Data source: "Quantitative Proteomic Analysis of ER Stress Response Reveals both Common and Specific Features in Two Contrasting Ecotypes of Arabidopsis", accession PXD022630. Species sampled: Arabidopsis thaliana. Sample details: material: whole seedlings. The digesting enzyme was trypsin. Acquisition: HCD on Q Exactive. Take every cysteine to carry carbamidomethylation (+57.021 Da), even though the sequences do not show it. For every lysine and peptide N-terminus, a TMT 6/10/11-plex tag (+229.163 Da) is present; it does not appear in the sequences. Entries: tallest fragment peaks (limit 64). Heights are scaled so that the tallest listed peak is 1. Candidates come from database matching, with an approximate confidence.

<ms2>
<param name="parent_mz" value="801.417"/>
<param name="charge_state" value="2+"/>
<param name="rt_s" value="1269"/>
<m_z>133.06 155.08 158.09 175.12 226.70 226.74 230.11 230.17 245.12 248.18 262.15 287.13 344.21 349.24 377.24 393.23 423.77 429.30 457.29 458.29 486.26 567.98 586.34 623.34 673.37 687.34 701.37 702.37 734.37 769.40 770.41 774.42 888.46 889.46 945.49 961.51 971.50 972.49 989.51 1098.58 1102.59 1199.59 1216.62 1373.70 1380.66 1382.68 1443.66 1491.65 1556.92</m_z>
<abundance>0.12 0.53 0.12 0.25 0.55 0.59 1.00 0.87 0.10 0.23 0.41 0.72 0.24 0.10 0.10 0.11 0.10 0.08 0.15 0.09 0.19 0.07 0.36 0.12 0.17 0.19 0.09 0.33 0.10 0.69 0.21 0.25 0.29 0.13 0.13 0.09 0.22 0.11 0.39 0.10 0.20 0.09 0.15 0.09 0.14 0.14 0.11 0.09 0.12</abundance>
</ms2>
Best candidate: NLESTNTINVGPN
Chance of being right: 99%
Modified residues: only the fixed ones
Theoretical neutral mass: 1600.8260 Da
Intensity explained: 48%
Bond coverage: 12 of 12
Observed mass: 1600.819 Da
Peptide ends: one end was not made by the enzyme
Ion assignments: 133.06 y1; 230.11 y2; 230.17 intact tag; 287.13 y3; 344.21 b1; 429.30 a2; 457.29 b2; 586.34 b3; 673.37 b4; 774.42 b5; 888.46 b6; 889.46 b6+i; 961.51 a7; 971.50 b7-H2O; 972.49 b7-NH3; 989.51 b7; 1102.59 b8; 1199.59 b9-NH3; 1216.62 b9